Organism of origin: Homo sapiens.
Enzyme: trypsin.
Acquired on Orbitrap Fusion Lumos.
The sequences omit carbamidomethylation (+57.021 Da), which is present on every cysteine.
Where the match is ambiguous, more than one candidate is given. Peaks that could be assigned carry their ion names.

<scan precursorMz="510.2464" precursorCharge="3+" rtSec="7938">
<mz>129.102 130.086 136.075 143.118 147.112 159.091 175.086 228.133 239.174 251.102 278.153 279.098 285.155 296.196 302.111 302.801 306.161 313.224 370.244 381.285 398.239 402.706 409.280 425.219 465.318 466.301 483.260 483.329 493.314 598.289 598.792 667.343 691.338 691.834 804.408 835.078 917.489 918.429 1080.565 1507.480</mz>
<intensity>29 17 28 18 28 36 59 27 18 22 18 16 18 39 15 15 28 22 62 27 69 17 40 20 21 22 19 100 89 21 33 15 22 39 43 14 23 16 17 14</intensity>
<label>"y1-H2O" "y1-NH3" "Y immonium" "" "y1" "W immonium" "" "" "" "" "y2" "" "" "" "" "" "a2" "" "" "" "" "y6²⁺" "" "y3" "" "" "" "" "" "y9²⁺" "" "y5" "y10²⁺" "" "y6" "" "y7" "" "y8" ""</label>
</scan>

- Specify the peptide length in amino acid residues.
  It has 11 residues.

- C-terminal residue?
  It is lysine (K).

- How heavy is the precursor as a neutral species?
  1527.717 Da, which is the difference m/z − 1.00728 multiplied by 3.

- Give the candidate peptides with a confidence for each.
  1. FWDYLHEIFMK - 0.99